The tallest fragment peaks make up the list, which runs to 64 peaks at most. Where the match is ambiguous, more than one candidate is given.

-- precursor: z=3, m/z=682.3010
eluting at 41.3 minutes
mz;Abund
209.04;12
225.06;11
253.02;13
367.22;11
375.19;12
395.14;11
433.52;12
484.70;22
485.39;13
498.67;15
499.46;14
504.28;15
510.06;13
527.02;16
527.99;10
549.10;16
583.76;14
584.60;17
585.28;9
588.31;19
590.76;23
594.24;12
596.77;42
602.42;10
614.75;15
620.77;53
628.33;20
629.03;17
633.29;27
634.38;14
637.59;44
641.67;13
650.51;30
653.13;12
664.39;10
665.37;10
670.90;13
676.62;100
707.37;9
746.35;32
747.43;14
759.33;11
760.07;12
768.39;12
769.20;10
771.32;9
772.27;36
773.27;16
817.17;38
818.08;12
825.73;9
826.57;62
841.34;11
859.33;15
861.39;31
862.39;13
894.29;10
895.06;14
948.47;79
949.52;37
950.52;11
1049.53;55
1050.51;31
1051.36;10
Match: ADAHDFDSHTSDLEEISR - confident, 99%
Modifications: none
Chemical formula: C84H125N25O35
Theoretical neutral mass: 2043.8770 Da
Precursor mass error: +2.0 ppm
Matched intensity: 56%
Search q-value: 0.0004
Termini: one end was not made by the enzyme
Stretches of unproven order: A1-A3, F6-D7, I16-R18
Labelled peaks:
| m/z | ion |
|---|---|
| 676.62 | p-H2O^3 |
| 948.47 | y8 |
| 1049.53 | y9 |
| 637.59 | y11^2 |
| 596.77 | y15^3 |
| 949.52 | y8+i |
| 772.27 | b7 |
| 746.35 | y6 |
| 1050.51 | y9+i |
| 861.39 | y7 |
| 650.51 | b12^2 |
| 633.29 | y5 |
| 773.27 | b7+i |
| 549.10 | b10^2 |
| 498.67 | b9^2 |
| 859.33 | b8 |
| 504.28 | y4 |
| 747.43 | y6+i |
| 634.38 | y5+i |
| 583.76 | b11-H2O^2 |
| 862.39 | y7+i |
| 375.19 | y3 |
| 768.39 | y13^2 |
| 594.24 | y10^2 |
| 841.34 | b8-H2O |
| 395.14 | b4 |
| 894.29 | y15^2 |
| 771.32 | b14^2 |

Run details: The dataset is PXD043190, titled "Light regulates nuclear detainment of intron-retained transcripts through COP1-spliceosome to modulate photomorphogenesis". The sample comes from Arabidopsis thaliana. Recorded for this sample: genotype: DCS6 overexpression (YFP tag); treatment: immunoprecipitation bait DCS6 (YFP tag). Protease for the digest: trypsin. The measurements used Orbitrap Fusion as the mass spectrometer and HCD for fragmentation. Fragment m/z values are accurate only to about 0.5.